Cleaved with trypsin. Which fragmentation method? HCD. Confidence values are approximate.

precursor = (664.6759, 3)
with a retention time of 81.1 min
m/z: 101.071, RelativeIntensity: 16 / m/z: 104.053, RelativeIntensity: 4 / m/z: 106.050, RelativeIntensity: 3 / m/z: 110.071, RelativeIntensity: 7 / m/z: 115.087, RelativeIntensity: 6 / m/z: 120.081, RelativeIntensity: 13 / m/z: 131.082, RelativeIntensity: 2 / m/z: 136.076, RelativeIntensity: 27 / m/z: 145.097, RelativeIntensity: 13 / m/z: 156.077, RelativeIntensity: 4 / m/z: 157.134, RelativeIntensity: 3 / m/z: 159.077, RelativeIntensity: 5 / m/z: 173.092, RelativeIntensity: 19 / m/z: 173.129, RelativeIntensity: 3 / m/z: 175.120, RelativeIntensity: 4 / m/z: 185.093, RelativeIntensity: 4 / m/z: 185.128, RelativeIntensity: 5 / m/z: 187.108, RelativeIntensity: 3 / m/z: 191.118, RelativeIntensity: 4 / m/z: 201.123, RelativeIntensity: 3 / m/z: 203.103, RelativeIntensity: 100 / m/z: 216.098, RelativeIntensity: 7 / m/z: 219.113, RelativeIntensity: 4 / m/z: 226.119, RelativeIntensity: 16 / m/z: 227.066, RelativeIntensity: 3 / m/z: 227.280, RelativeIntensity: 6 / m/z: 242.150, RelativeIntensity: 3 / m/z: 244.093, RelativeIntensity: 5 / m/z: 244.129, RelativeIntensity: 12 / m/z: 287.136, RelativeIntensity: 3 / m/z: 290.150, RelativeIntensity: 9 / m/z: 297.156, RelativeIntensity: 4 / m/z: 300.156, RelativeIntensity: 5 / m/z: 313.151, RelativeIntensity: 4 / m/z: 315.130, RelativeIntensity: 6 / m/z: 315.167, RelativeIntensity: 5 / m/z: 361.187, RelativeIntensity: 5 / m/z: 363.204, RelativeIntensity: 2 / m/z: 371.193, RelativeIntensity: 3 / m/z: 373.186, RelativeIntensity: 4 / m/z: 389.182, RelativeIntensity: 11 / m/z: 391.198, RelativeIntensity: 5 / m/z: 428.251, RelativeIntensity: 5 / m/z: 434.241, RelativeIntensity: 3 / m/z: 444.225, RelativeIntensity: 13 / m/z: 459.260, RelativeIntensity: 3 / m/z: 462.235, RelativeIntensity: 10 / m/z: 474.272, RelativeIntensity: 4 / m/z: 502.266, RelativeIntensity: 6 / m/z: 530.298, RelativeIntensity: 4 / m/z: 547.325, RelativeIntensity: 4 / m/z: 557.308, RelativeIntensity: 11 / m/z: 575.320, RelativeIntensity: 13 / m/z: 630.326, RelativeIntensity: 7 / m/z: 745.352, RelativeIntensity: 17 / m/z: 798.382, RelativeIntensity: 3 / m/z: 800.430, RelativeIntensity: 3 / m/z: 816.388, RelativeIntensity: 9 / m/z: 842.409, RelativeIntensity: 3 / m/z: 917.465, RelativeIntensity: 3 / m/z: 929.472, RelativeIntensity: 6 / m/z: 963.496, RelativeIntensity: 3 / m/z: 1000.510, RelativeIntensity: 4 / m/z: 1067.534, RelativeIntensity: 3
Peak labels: y1 +S (106.050) | y2 +P (203.103) | b2 +TA (173.092) | b3 +A (244.129) | b4 +F (391.198) | b5 +A (462.235) | b6 +L (575.320) | b8 +PQ (800.430) | b9 +Y (963.496) | y2-H2O (185.093) | y3-H2O (313.151) | b3-H2O (226.119) | b4-H2O (373.186) | b5-H2O (444.225) | b6-H2O (557.308) | a2 (145.097) | a4 (363.204) | a5 (434.241) | a6 (547.325) | AS-CO internal (131.082) | AL-CO internal (157.134) | AS internal (159.077) | AL internal (185.128) | AF-CO internal (191.118) | SQ internal (216.098) | AF internal (219.113) | LQ internal (242.150) | QD internal (244.093) | ASQ internal (287.136) | AAF internal (290.150) | DAL internal (300.156) | QDA internal (315.130) | AAFA internal (361.187) | DALA internal (371.193) | PQY internal (389.182) | LPQY internal (502.266) | PQYLQ internal (630.326) | PQYLQD internal (745.352) | imm Q (101.071) | imm F (120.081) | imm Y (136.076)
Plausible peptides: {"TAAFALPQYLQDALASQPS": "99%"}
Molecular formula: C90H138N22O29
Theoretical neutral mass: 1991.0000 Da
Backbone bonds with an ion: 9 of 18
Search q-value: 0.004
Measured neutral mass: 1991.006 Da
Peptide ends: one end was not made by the enzyme
Residues whose order the peaks leave open: T1-A2, P7-Q8, L10-Q17